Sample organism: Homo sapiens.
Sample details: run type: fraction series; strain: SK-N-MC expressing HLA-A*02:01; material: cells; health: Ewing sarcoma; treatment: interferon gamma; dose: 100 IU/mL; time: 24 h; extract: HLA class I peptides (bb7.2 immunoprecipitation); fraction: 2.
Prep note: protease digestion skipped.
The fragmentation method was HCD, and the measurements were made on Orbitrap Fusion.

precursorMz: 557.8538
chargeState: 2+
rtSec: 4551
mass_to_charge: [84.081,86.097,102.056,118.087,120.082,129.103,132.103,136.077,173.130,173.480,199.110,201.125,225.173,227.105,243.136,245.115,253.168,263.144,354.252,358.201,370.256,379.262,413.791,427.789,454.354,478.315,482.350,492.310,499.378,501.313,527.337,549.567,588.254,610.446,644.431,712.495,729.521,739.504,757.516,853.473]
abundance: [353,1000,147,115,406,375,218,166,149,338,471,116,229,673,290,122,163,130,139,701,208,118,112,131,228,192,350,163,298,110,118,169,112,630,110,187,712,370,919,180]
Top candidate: RLLVKFPEL
ID confidence: 98%
Mods: none
Formula: C54H91N13O12
Monoisotopic mass: 1113.6910 Da
Backbone bonds with an ion: 5 of 8
Source protein: Signal transducer and activator of transcription 3 (STAT3, P40763)
Organism: Homo sapiens
Observed mass: 1113.693 Da
Stretches of unproven order: R1-V4
Assigned peaks:
m/z 132.103: y1
m/z 358.201: y3
m/z 482.350: b4
m/z 610.446: b5
m/z 757.516: b6
m/z 379.262: b6^2+
m/z 427.789: b7^2+
m/z 492.310: b8^2+
m/z 243.136: y2-H2O
m/z 253.168: b2-NH3
m/z 739.504: b6-H2O
m/z 370.256: b6-H2O^2+
m/z 454.354: a4
m/z 729.521: a6
m/z 199.110: PE-CO internal
m/z 227.105: PE internal
m/z 84.081: K-NH3 immonium
m/z 86.097: L/I immonium
m/z 102.056: E immonium
m/z 120.082: F immonium